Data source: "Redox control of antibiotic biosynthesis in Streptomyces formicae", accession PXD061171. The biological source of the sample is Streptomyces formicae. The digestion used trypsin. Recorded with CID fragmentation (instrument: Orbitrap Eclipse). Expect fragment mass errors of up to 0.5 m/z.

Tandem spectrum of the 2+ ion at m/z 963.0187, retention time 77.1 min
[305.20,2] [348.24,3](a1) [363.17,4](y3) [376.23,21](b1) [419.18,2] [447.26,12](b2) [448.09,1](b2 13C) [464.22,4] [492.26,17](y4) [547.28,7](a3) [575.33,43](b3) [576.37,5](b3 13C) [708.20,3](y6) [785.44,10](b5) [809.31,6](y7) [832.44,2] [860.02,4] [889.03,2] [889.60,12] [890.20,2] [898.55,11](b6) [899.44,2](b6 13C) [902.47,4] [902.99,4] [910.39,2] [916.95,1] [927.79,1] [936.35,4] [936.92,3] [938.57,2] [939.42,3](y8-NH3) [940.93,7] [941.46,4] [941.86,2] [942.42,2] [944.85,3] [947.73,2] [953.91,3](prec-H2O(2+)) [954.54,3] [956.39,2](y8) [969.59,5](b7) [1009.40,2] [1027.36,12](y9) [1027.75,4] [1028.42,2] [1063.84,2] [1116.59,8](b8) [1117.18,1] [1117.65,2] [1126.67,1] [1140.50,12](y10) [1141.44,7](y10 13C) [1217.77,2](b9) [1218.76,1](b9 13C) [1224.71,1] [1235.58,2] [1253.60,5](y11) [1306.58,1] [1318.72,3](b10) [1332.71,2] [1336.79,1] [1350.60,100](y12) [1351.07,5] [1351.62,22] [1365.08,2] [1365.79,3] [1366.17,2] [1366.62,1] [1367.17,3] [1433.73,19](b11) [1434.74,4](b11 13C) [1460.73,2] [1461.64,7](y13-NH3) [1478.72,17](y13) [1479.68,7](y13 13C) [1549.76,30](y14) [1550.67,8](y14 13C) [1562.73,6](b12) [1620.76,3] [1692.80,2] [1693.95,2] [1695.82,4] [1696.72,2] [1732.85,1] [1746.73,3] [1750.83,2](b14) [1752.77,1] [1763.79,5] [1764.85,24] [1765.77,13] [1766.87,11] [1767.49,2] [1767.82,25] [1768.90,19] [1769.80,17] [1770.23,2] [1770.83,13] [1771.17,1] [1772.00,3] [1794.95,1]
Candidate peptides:
* (+304.21)-AAQPILAFTTDESTR, near certain
Calculated monoisotopic mass: 1924.0226 Da
Error: +0.1 ppm
Protein: Pyruvate kinase (KY5_5549c, A0A291QGB3)
Protein positions: 391-405
Protein's organism: Streptomyces formicae
Measured neutral mass: 1924.023 Da